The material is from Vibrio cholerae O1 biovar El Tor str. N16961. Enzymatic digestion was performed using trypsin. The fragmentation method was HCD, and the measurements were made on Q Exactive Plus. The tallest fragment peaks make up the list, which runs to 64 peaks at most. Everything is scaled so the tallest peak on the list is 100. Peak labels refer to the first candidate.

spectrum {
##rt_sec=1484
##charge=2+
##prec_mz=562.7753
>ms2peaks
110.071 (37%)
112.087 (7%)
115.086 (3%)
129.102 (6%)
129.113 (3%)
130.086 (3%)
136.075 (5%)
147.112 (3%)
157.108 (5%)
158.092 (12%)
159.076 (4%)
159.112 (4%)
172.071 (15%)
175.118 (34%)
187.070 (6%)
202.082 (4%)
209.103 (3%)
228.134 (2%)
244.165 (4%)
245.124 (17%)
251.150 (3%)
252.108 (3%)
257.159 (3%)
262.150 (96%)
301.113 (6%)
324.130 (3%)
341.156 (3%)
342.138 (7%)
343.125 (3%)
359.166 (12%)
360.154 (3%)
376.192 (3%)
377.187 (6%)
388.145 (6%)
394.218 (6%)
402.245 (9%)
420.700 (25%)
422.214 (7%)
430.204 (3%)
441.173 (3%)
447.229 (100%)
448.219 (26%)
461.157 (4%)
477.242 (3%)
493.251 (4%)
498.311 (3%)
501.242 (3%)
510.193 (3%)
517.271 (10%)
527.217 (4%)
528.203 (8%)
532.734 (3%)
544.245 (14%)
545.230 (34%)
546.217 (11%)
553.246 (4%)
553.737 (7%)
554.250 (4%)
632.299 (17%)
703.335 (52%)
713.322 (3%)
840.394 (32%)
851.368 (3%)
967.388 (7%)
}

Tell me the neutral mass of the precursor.
(m/z − 1.00728) × 2 = 1123.536 Da.

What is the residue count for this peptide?
Residue count: 10.

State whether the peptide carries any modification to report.
No.

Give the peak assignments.
703.335 (y6+); 110.071 (imm H); 175.118 (y1+); 840.394 (y7+); 420.700 (y7++); 632.299 (y5+); 172.071 (b2+); 158.092 (y1-NH3+); 517.271 (y4+); 402.245 (y3+); 422.214 (b4+); 112.087 (imm R-NH3); 394.218 (a4+); 157.108 (y1-H2O+); 493.251 (b5+); 477.242 (y8++); 851.368 (b8+); 324.130 (internal HAD); 257.159 (a3+); 129.113 (imm R)

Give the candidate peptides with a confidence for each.
* GNIHADDQVR | 0.99

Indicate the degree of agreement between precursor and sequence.
The expected m/z is 562.7758, making the error -0.9 ppm.

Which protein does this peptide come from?
serine-type D-Ala-D-Ala carboxypeptidase (VC_A0270, Q9KMQ0), residues 81 to 90.

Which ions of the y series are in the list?
y1, y3, y4, y5, y6, y7 and y8.